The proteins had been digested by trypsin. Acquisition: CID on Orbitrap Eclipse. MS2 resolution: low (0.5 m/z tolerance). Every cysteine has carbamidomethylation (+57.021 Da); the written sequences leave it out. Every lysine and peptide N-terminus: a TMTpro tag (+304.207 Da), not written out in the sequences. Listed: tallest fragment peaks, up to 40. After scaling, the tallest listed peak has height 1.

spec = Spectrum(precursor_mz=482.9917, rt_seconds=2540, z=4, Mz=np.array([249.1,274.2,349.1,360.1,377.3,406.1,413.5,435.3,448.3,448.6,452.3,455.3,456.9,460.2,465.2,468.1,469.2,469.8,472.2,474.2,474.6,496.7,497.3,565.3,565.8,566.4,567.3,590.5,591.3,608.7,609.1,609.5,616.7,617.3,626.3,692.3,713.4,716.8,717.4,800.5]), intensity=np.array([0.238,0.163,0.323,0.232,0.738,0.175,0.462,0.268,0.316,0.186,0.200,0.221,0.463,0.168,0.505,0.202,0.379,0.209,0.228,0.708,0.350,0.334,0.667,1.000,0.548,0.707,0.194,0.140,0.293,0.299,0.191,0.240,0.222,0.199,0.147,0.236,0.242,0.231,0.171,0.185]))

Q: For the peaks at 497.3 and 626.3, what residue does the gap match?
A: The step is 129.0; glutamate (E) has residue mass 129.0 and matches it.

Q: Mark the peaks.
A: {"y3": 360.1, "y10^3": 377.3, "b1": 452.3, "b5^2": 469.2, "y9^2": 496.7, "y4": 497.3, "y10^2": 565.3, "y11^2 or y5-NH3": 609.1, "y5": 626.3, "b3": 713.4, "b10^2": 716.8, "b4": 800.5}

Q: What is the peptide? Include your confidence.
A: FNFSHGTHAEHQGR
Probability correct: 99%